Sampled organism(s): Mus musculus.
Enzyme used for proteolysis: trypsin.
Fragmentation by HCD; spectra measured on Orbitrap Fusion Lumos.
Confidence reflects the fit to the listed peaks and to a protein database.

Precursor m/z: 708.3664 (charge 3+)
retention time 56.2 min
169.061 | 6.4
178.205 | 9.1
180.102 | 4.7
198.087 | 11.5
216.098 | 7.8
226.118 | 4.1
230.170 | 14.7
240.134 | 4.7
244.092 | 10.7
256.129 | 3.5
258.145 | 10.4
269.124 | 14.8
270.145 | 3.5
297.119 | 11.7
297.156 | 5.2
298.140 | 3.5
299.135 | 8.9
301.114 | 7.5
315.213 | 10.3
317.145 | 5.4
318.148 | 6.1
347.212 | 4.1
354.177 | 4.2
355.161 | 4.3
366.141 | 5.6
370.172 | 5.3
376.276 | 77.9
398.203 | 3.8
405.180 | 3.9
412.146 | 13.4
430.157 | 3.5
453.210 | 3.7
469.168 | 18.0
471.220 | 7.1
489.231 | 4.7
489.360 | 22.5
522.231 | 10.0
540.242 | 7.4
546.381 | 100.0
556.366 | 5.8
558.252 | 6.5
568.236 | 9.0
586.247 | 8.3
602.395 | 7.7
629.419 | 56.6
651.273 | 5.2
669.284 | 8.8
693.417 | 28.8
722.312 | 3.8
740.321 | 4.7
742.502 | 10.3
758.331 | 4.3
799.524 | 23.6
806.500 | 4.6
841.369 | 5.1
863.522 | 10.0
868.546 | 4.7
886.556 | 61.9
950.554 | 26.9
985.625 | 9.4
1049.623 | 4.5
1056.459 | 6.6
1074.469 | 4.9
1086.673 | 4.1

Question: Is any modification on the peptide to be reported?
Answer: Yes. Present: oxidation on M17 and a TMT 6/10/11-plex tag on K20.

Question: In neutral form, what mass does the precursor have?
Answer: 2122.077 Da; that is (m/z − 1.00728) times 3.

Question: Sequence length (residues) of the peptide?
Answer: The peptide has 20 residues.

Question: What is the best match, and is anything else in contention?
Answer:
  EGGADGVTATNTVSGLM(ox)GLK(tmt), very strong, 99%

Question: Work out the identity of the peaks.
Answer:
b_2-18 169.061
a_3 216.098
whole tag 230.170
GVT-18 internal 240.134
b_3 244.092
GVT internal 258.145
b_4-18 297.119
TNT-18 internal 299.135
GGAD internal 301.114
y_4-64^2 315.213
TNT internal 317.145
GLM(ox) internal 318.148
y_4^2 347.212
y_1 376.276
SGLM(ox) internal 405.180
b_5-18 412.146
b_5 430.157
b_6-18 469.168
y_2 489.360
y_3 546.381
a_7 558.252
b_7-18 568.236
b_7 586.247
y_4-64 629.419
b_8-18 669.284
y_4 693.417
b_9-18 740.321
y_5-64 742.502
b_9 758.331
y_6-64 799.524
y_5 806.500
b_10-18 841.369
y_6 863.522
y_7-64 886.556
y_7 950.554
y_8-64 985.625
y_8 1049.623
b_12-18 1056.459
b_12 1074.469
y_9-64 1086.673

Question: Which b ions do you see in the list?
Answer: b3, b5, b7, b9 and b12.